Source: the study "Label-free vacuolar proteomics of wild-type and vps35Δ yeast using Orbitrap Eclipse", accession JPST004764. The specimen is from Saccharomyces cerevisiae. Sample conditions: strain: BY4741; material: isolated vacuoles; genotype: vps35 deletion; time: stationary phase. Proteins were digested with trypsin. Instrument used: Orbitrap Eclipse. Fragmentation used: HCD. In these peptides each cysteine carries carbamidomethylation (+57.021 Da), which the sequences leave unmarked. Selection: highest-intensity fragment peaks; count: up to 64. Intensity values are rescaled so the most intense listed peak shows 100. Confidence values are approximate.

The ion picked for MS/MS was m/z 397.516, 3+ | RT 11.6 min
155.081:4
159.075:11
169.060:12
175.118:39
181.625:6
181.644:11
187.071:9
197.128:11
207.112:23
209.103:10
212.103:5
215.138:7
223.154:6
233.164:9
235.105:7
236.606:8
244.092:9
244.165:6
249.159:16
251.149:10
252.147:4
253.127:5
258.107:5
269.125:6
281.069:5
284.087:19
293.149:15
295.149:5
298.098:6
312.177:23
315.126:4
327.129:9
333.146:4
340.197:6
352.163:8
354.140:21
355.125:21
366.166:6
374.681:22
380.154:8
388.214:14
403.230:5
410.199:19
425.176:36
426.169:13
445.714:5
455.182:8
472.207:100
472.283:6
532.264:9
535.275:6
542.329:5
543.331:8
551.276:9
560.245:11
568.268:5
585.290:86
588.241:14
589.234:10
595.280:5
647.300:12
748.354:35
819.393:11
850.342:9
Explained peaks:
175.118: y1
312.177: y2
472.207: y3
236.606: y3++
585.290: y4
293.149: y4++
748.354: y5
374.681: y5++
819.393: y6
410.199: y6++
445.714: y7++
295.149: y2-NH3
455.182: y3-NH3
568.268: y4-NH3
366.166: y5-NH3++
169.060: b2-NH3
284.087: b3-NH3
354.140: b4-H2O
355.125: b4-NH3
425.176: b5-H2O
588.241: b6-H2O
159.075: internal DA-CO
187.071: internal DA
207.112: internal AY-CO
235.105: internal AY
244.092: internal GDA
258.107: internal DAA
298.098: internal CH
315.126: internal GDAA
Putative peptide: QGDAAYLCHR
Confidence: 99%
Mods: only the fixed ones
Elemental formula: C49H75N17O16S
Calculated monoisotopic mass: 1189.5298 Da
Explained intensity: 68%
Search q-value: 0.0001
Taxon: Saccharomyces cerevisiae
Neutral mass: 1189.526 Da
Residues whose order the peaks leave open: Q1-D3